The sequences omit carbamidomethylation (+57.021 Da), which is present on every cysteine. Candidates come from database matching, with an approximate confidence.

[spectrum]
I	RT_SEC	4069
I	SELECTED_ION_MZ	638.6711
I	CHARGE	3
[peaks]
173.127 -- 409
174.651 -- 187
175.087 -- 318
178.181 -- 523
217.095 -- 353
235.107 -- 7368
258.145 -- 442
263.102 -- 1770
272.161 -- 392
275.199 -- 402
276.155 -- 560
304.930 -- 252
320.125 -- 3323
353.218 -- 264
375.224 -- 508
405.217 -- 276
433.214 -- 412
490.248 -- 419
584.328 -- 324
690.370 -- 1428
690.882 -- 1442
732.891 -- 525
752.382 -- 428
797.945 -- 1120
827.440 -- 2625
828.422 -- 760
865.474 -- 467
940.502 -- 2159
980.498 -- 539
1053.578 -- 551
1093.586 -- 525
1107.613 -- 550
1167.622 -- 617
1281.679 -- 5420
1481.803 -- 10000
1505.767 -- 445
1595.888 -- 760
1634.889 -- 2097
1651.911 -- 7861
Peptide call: DFGLTVNNLLHSIDVEK
Reliability: 99%
Monoisotopic mass: 1912.9894 Da; Backbone bonds with an ion: 13 of 16; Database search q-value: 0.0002; From protein: Calcyclin-binding protein (Dmel\CG3226, Q9W3Y3); Observed mass: 1912.991 Da; Stretches of unproven order: D1-F2, S12-I13, E16-K17
Assignments:
a2: 235.11
y2-18: 258.15
b2: 263.10
GLT internal: 272.16
y2: 276.16
b3: 320.13
y3: 375.22
y7-18^2: 405.22
b4: 433.21
y4: 490.25
y10^2: 584.33
y6: 690.37
y12^2: 690.88
y13-17^2: 732.89
y14^2: 797.95
y7: 827.44
y8: 940.50
y9: 1053.58
y10: 1167.62
y11: 1281.68
y13: 1481.80
y15-17: 1634.89
y15: 1651.91

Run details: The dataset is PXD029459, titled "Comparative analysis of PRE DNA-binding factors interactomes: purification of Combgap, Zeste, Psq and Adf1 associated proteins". The sample derives from Drosophila melanogaster. The peptides come from proteins digested with trypsin. Recorded on Orbitrap Fusion Lumos.